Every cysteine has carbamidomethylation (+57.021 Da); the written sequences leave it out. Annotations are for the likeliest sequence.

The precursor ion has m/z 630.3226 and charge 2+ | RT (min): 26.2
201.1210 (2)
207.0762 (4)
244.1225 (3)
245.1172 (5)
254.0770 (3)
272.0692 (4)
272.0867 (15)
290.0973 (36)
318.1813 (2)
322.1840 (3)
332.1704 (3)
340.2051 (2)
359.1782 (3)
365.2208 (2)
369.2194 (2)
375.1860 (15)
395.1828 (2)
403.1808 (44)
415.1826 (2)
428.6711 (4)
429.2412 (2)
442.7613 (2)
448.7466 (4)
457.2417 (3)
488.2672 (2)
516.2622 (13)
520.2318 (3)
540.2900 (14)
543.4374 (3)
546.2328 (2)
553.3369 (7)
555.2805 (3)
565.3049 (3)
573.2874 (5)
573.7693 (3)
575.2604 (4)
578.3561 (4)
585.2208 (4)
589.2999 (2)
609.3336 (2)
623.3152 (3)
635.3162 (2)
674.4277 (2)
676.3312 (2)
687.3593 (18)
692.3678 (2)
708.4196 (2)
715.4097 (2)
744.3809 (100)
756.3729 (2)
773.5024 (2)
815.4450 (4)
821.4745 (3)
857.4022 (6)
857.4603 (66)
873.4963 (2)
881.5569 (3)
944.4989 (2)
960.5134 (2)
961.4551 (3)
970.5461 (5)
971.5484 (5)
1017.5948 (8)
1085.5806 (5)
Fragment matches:
y2 +FR: 322.1840
y4 +FA: 540.2900
y5 +F: 687.3593
y6 +G: 744.3809
y7 +L: 857.4603
y7(2+): 429.2412
y8 +I: 970.5461
y9 +D: 1085.5806
b3 +SSD: 290.0973
b4 +I: 403.1808
b5 +L: 516.2622
b6 +G: 573.2874
b3-18: 272.0867
b6-18: 555.2805
a4: 375.1860
a5: 488.2672
int(LGF): 318.1813
y8+i: 971.5484
Ranked matches:
* SSDILGFFAFR, almost certain, 99%
Modified residues: none | Chemical formula: C60H86N14O16 | Error: -3.2 ppm | Bonds covered: 7 of 10 | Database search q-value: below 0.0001 | From protein: Transporter, hydrophobe/amphiphile efflux-1 (HAE1) family (Amuc_2030, B2UP69) | Measured neutral mass: 1258.631 Da | Order not fixed by the main ion series: F8-A9, F10-R11

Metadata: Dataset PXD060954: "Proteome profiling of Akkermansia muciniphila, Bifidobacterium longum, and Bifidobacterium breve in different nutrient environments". Sample organism: Akkermansia muciniphila ATCC BAA-835. The sample: strain: ATCC BAA-835; treatment: monoculture; medium: BHI base medium; material: cell pellet; time: 24 h. Enzyme used for proteolysis: trypsin. The instrument was timsTOF Pro.